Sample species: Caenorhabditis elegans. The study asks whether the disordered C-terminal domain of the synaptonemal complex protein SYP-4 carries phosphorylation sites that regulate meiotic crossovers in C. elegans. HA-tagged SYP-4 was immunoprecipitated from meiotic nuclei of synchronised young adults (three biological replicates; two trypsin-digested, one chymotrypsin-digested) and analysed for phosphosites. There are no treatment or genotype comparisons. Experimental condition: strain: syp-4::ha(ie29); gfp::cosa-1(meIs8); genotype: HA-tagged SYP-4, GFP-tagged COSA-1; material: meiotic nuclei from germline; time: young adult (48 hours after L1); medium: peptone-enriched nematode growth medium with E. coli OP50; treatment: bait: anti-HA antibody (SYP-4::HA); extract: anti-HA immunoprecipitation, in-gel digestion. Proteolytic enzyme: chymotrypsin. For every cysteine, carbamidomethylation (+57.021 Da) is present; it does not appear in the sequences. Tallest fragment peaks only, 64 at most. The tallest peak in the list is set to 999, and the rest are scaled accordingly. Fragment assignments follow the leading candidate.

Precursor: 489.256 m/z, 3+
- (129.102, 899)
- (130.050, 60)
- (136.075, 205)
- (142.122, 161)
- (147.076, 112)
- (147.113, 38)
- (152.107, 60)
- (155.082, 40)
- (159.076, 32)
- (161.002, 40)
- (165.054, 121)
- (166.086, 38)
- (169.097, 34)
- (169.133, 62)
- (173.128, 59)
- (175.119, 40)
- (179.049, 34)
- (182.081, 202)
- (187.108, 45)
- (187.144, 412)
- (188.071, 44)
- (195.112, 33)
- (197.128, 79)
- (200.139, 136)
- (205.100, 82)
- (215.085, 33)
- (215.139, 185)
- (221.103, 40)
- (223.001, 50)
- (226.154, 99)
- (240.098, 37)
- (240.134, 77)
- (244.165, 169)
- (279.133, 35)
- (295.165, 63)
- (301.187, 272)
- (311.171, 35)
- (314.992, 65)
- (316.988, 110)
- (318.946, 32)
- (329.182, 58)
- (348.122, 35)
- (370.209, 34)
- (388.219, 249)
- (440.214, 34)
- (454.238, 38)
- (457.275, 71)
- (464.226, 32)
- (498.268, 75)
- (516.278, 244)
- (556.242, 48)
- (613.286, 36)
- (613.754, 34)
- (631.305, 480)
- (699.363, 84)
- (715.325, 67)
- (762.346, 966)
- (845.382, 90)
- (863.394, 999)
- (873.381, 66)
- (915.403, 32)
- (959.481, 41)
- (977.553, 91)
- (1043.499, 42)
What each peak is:
- 182.081: y1 +Y
- 295.165: y2 +L
- 329.182: b3 +KEA
- 457.275: b4 +K
- 1043.499: b9
- 240.134: b2-H2O
- 311.171: b3-H2O
- 301.187: a3
- 136.075: imm Y
Likeliest peptide: KEAKEQEEAKLY
Certainty: good, 90%
Intensity explained: 12%
Cleavages seen: 5 of 11
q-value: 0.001
Protein match: LEM protein 2 (lem-2, Q9XTB5)
Position in protein: 404-415
Species: Caenorhabditis elegans
Precursor neutral mass: 1464.746 Da